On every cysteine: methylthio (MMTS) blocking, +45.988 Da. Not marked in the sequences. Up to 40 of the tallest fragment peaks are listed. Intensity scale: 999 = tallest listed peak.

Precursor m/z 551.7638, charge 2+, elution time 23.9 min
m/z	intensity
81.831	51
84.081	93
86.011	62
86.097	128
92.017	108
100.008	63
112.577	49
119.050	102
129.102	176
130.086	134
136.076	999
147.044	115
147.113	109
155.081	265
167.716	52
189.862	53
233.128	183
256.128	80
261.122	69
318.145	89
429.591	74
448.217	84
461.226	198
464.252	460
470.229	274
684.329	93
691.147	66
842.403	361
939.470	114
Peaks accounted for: {"147.113": "y1 +K", "464.252": "y4 +PGY", "684.329": "y6 +GY", "842.403": "y8 +GT", "939.470": "y9 +P", "470.229": "y9 2+", "261.122": "b2 +YP", "318.145": "b3 +G", "129.102": "y1-H2O", "130.086": "y1-NH3", "461.226": "y9-H2O 2+", "233.128": "a2", "155.081": "PG internal", "256.128": "PGT internal", "84.081": "imm(K-NH3)", "136.076": "imm(Y)"}
Likeliest peptide: YPGTGYPGYK 0.99
Modifications: none
Molecular formula: C53H71N11O15
Mass error: -0.1 ppm
Share of listed intensity explained: 79%
Cleavages seen: 6 of 9
Protein match: Prisilkin-39-like (LOC103518540, A0A1S3DIT0)
Residues: 149-158
Taxon: Diaphorina citri
Stretches of unproven order: G5-Y6, P7-Y9

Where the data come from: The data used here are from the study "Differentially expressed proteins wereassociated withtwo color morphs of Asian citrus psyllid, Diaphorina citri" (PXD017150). The material is from Diaphorina citri. Whole psyllids cryoground, TCA/acetone precipitation, urea/TEAB resuspension, DTT reduction, MMTS alkylation, trypsin digestion, MCX SPE cleanup; LC-MS/MS on a Q Exactive. The enzyme used for digestion was trypsin. Measured on Q Exactive.